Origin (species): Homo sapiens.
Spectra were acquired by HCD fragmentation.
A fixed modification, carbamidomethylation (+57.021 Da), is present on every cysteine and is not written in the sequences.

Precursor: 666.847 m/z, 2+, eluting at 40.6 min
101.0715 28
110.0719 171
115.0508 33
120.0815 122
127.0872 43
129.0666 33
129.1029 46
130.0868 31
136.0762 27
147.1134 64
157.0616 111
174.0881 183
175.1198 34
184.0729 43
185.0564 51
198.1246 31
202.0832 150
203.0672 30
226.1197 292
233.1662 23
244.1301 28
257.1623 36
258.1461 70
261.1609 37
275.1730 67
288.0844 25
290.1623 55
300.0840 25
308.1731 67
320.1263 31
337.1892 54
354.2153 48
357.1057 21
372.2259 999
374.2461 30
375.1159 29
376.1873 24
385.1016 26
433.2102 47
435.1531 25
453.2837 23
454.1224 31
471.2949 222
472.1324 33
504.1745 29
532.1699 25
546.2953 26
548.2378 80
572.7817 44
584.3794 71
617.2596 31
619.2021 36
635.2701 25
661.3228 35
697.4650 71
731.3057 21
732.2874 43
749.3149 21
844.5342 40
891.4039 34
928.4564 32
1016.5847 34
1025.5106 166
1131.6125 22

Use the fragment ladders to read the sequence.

The precursor m/z of 666.847 at charge 2+ translates to a neutral mass of 1331.679 Da.

With water plus a proton (19.018) as the starting point, the y ladder from the C-terminus reads:
y1 147.1134: +128.0956 = K
y2 275.1730: +128.0596 = Q
y3 372.2259: +97.0529 = P
y4 471.2949: +99.0690 = V
y5 584.3794: +113.0845 = L/I
y6 697.4650: +113.0856 = L/I
y7 844.5342: +147.0692 = F
y9 1016.5847: +172.0505 = a gap, perhaps D + G
y10 1131.6125: +115.0278 = D
MH+ - last y ion: 201.07 = a gap, perhaps N + S

With a proton (1.007) as the starting point, the b ladder from the N-terminus reads:
b2 202.0832: +201.0759 = a gap, perhaps N + S
b? 749.3149: +547.2317 = an unassigned stretch

Putting the steps together: <201.0759>D<172.0505>FLLVPQK. This is not a full sequence. Read L as L or I.

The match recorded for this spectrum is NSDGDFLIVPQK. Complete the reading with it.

201.0759 = NS (calculated 201.075)
172.0505 = GD (calculated 172.048)
Peptide mass: 1331.672 Da (calculated).

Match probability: 0.99
Interpreted peaks: {"y3": 372.2259, "internal PQ": 226.1197, "y4": 471.2949, "a2": 174.0881, "b2": 202.0832, "F immonium": 120.0815, "y5": 584.3794, "y6": 697.4650, "y2-NH3": 258.1461, "y2": 275.1730, "y1": 147.1134, "b2-NH3": 185.0564, "y3-H2O": 354.2153, "internal GDFL": 433.2102, "y1-H2O": 129.1029, "b7-NH3": 732.2874, "b2-H2O": 184.0729, "y7": 844.5342, "internal FL": 261.1609, "b6-NH3": 619.2021, "y2-H2O": 257.1623, "y9": 1016.5847, "b5-NH3": 472.1324, "y1-NH3": 130.0868, "internal GDF": 320.1263, "internal PQ-CO": 198.1246, "internal FLI": 374.2461, "internal SD": 203.0672, "internal SDGD": 375.1159, "Q immonium": 101.0715, "b3-NH3": 300.0840, "internal DGD": 288.0844, "internal DGDF": 435.1531, "internal DFL": 376.1873, "y4-H2O": 453.2837, "internal FL-CO": 233.1662, "y10": 1131.6125, "b7-H2O": 731.3057, "b4-NH3": 357.1057, "b7": 749.3149}